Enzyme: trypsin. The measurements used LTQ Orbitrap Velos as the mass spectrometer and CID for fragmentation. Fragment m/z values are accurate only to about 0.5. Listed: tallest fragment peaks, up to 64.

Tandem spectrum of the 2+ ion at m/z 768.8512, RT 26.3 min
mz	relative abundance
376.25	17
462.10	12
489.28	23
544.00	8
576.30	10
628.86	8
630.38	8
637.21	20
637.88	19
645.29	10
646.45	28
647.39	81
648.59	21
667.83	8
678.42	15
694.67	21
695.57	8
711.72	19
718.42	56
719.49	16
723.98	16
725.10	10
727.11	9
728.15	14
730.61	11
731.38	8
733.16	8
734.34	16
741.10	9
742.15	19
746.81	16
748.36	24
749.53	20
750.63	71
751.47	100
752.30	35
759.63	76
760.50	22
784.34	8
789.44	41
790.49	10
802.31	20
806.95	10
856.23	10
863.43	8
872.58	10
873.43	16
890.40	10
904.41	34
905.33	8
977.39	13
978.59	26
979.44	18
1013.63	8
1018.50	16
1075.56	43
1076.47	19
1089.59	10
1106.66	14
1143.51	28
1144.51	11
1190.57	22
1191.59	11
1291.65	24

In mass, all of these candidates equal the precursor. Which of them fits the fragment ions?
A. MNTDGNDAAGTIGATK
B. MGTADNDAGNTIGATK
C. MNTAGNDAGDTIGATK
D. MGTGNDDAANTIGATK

Best fit: A

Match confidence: high, 99%
Marked peaks: 376.25 (y4) | 489.28 (y5 +I) | 647.39 (y7 +GT) | 718.42 (y8 +A) | 789.44 (y9 +A) | 904.41 (y10 +D) | 1018.50 (y11 +N) | 1075.56 (y12 +G) | 1190.57 (y13 +D) | 1291.65 (y14 +T) | 646.45 (y14(2+)) | 462.10 (b4) | 748.36 (b7 +GND) | 890.40 (b9 +AA) | 630.38 (y7-17) | 802.31 (b8-17) | 1143.51 (b12-18) | 759.63 (precursor-18(2+)) | 648.59 (y7 13C) | 719.49 (y8 13C) | 790.49 (y9 13C) | 905.33 (y10 13C) | 1076.47 (y12 13C) | 1191.59 (y13 13C)